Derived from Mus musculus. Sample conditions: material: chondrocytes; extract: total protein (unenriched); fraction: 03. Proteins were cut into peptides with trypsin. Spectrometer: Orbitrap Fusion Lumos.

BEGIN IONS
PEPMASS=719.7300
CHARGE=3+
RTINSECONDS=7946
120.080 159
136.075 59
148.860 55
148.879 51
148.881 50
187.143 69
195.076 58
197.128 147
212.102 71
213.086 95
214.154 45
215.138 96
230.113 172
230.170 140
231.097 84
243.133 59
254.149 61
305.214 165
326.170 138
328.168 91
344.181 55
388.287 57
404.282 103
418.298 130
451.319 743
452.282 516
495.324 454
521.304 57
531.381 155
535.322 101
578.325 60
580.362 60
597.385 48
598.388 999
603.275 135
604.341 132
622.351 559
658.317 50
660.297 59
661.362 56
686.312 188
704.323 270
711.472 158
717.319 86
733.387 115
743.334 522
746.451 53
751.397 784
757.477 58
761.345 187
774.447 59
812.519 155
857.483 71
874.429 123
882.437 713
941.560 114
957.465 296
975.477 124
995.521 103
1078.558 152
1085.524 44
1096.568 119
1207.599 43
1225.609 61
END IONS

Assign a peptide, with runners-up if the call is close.
[TMTpro]-FC[Trioxidation]TGLTQIETLFK[TMTpro]
Estimated confidence: 0.90

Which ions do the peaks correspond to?
y(1)	451.32
y(2)	598.39
y(3)	711.47
y(4)	812.52
y(5)	941.56
b(1)	452.28
b(2)	603.28
b(3)	704.32
b(4)	761.35
b(5)	874.43
b(6)	975.48
b(3)-H2O	686.31
b(4)-H2O	743.33
b(6)-H2O	957.47
b(7)-H2O	1085.52
internal-LT-CO	187.14
internal-LT-H2O	197.13
internal-TQ-H2O	212.10
internal-ET-H2O	213.09
internal-LT	215.14
internal-TQ	230.11
internal-ET	231.10
internal-IE	243.13
internal-IET-H2O	326.17
internal-IET	344.18
imm F	120.08
whole tag	305.21

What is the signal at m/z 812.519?
Ion y(4) is the peak at m/z 812.519: the last 4 residues (TLFK), charge 1+.